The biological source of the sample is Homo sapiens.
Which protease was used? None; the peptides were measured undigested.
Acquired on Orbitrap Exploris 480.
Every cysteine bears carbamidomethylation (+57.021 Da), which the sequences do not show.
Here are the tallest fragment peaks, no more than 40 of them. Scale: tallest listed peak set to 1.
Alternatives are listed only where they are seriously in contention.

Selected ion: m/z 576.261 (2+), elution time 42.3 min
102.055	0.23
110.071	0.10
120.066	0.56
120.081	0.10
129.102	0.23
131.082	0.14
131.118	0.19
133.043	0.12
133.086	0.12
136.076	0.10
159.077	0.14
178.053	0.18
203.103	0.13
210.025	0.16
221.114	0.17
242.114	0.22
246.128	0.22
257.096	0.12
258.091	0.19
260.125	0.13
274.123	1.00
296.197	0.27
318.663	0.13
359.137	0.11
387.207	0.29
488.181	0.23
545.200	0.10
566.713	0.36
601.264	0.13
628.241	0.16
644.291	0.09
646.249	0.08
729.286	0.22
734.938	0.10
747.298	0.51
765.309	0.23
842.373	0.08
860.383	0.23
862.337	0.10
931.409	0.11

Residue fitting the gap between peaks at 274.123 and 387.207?
Observed 113.084, residue mass 113.084, matched to leucine or isoleucine (L/I).

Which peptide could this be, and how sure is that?
ICLPCTEGTT - 0.99

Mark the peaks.
102.055 y(1)-H2O, 120.066 y(1), 131.082 internal GT-CO, 133.043 imm C(cam), 159.077 internal GT, 203.103 y(2)-H2O, 221.114 y(2), 246.128 a(2), 258.091 internal PC, 260.125 y(3)-H2O, 274.123 b(2), 359.137 internal PCT, 387.207 b(3), 488.181 internal PCTE, 545.200 internal PCTEG, 644.291 b(5), 646.249 internal PCTEGT, 747.298 y(7)-H2O, 765.309 y(7), 860.383 y(8)-H2O, 931.409 b(8)